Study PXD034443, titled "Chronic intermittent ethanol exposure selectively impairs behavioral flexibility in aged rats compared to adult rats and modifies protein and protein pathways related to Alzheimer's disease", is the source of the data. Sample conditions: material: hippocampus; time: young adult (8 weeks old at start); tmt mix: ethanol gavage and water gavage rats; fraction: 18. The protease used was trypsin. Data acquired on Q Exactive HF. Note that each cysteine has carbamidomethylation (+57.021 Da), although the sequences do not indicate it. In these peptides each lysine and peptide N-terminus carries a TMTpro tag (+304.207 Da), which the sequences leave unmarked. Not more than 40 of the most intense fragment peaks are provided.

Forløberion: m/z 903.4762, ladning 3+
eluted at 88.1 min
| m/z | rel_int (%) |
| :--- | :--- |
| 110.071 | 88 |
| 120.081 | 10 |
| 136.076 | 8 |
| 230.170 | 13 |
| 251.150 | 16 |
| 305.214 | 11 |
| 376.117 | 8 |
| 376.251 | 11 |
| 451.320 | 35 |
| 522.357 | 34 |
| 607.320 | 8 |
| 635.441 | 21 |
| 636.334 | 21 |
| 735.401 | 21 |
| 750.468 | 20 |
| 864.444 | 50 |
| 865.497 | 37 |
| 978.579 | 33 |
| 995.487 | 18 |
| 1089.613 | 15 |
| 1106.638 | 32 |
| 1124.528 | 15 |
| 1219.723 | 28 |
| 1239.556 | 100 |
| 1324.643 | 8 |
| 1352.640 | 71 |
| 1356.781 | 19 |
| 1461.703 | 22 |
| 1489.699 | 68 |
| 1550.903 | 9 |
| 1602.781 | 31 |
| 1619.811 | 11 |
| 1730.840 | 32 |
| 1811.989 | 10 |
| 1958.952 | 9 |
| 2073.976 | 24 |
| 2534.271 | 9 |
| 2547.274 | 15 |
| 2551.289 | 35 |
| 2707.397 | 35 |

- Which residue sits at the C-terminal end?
  The residue is lysine (K).

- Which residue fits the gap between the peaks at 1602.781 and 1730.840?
  The gap amounts to 128.059; the matching residue is glutamine (Q) at residue mass 128.059.

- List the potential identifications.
  AMEVEMEDLHLQIDDIAK, 0.99

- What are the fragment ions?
  110.071 imm H
251.150 internal LH
305.214 cleaved tag
376.117 internal MED
376.251 b1
451.320 y1
522.357 y2
635.441 y3
636.334 b3
735.401 b4
750.468 y4
864.444 b5
865.497 y5
978.579 y6
995.487 b6
1089.613 y7-NH3
1106.638 y7
1124.528 b7
1219.723 y8
1239.556 b8
1324.643 a9
1352.640 b9
1356.781 y9
1461.703 a10
1489.699 b10
1602.781 b11
1730.840 b12
1958.952 b14
2073.976 b15

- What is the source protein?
  Unconventional myosin-XVIIIa (Myo18a, D3ZFD0), residues 1698 to 1715.

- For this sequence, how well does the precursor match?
  Since the calculated m/z is 903.4759, the error works out to +0.4 ppm.